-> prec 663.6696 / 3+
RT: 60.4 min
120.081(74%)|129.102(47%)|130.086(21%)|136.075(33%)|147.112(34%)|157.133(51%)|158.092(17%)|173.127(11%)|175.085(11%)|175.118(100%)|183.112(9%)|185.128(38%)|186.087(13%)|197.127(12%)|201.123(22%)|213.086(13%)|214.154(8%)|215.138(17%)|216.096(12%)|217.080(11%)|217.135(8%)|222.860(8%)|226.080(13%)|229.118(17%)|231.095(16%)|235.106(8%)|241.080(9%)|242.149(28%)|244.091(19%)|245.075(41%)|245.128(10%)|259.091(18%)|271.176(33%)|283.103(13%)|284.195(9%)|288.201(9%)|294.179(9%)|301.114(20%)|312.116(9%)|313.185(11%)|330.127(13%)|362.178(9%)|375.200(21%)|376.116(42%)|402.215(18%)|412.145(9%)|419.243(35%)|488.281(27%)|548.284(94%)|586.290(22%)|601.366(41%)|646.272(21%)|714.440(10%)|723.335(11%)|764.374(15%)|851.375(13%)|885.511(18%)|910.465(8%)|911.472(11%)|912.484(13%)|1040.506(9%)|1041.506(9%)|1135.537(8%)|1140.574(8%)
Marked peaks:
y1 147.112
y6 764.374
y9 1135.537
b2 259.091
b3 330.127
y1-H2O 129.102
y1-NH3 130.086
b2-H2O 241.080
b3-H2O 312.116
a2 231.095
Peptide matches: {"EEAIQLAVEELHQQHSK": "90%"}
Modifications: none
Elemental formula: C85H137N25O30
Bond coverage: 5 of 16
From protein: Golgb1 protein (Golgb1, B2RWW2)
Residues: 2380-2396
Species: Mus musculus
Residues the ladder does not order: I4-V8, E9-L11, H12-S16

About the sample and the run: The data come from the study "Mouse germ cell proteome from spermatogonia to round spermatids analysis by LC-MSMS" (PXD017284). Sample origin: Mus musculus. Sample details: material: male germ cells; fraction: fraction 1. Enzymatic digestion was performed using trypsin. Fragmentation: HCD; instrument: Q Exactive HF.